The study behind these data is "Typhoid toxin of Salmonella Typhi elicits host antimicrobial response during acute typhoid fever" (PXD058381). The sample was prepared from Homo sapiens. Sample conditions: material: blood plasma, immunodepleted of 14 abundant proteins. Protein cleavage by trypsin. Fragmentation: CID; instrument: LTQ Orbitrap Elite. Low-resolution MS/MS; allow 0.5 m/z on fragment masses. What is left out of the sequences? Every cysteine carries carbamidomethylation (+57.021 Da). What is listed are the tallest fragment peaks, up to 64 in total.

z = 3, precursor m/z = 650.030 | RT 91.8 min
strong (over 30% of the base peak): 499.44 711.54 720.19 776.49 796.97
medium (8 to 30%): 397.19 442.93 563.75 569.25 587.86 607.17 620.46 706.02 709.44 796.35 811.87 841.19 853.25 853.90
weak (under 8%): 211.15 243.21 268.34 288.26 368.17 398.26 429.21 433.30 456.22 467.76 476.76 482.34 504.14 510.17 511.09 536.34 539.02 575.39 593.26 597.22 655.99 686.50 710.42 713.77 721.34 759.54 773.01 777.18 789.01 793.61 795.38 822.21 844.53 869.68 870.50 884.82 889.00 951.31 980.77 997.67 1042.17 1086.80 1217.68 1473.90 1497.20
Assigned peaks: 442.93 (y8^2); 997.67 (y9); 499.44 (y9^2); 563.75 (y10^2); 620.46 (y11^2); 655.99 (y12^2); 720.19 (y13^2); 776.49 (y14^2); 841.19 (y15^2); 869.68 (y16^2); 211.15 (b2); 397.19 (b4); 510.17 (b5); 951.31 (b9); 243.21 (y2-NH3); 709.44 (b7 or b13^2); 398.26 (b4+i)
Peptide: LN(-17.03)GEIQALELPQKAEALK [75%]; else another sequence or form [25%]